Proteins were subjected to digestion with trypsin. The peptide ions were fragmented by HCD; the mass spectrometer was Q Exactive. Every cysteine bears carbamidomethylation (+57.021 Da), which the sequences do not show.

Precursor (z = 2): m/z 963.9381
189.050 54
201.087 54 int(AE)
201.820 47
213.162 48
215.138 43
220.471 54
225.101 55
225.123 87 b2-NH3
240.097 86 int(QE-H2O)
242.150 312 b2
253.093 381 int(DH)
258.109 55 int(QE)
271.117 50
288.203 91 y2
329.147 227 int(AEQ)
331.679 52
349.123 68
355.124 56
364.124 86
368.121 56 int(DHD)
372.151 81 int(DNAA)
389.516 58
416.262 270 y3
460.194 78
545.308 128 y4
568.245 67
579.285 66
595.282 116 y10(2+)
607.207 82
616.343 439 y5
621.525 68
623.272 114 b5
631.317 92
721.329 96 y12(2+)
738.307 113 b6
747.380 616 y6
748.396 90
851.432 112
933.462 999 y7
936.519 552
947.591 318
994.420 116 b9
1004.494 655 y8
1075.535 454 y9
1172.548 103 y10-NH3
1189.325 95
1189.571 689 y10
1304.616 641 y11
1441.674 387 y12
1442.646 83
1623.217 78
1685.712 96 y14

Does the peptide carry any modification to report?
No, nothing to report.

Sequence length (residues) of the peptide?
The peptide has 16 residues.

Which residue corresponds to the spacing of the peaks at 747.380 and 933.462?
Delta = 186.082; match: tryptophan (W) (residue mass 186.079).

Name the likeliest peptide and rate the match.
1. LQEDHDNAAWMAEQLR (good)